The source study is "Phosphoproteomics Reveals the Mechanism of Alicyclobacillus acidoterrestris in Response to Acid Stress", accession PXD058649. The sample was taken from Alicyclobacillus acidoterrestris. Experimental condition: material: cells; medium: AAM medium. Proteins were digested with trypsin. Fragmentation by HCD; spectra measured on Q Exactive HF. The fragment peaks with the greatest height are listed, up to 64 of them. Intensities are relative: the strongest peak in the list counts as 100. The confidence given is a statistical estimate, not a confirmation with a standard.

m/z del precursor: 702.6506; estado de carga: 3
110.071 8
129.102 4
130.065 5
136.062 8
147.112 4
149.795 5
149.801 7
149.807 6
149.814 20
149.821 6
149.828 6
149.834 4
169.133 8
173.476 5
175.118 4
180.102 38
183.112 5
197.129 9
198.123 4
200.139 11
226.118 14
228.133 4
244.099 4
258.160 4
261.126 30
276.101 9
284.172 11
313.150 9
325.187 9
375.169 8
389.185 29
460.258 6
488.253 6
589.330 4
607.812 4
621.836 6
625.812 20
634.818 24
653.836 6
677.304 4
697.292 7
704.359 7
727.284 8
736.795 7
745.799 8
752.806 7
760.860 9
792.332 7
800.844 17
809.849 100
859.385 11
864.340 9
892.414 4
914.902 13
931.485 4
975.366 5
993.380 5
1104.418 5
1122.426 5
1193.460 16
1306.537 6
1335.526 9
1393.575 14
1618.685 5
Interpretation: LM[Oxidation]QVPQSLAEEHY[Phospho]AEHK
Conf.: almost certain, 99%
Molecular formula: C88H137N24O32PS | Calculated mass: 2104.9289 Da | Mass error: +0.5 ppm | Explained intensity: 61% | Bonds covered: 12 of 16 | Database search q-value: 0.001 | Precursor neutral mass: 2104.930 Da | Residues the ladder does not order: L1-M2, P5-Q6, Y13-E15
Peak labels:
ion	m/z
immonium H	110.071
y1-H2O	129.102
y1	147.112
b2-CH4SO	197.129
int(PQ-CO)	198.123
int(QV-CO)	200.139
int(PQ)	226.118
int(QV)	228.133
b2	261.126
int(M[Oxidation]Q)	276.101
y2	284.172
int(PQS)	313.150
b3-CH4SO	325.187
int(M[Oxidation]QV)	375.169
b3	389.185
a4	460.258
b4	488.253
y11^2	697.292
y5	727.284
y12-NH3^2	752.806
y13-H2O^2	800.844
y13^2	809.849
y14^2	859.385
y6	864.340
y15-NH3^2	914.902
y7-H2O	975.366
y7	993.380
y8-H2O	1104.418
y8	1122.426
y9	1193.460
y10	1306.537
y11	1393.575
y13	1618.685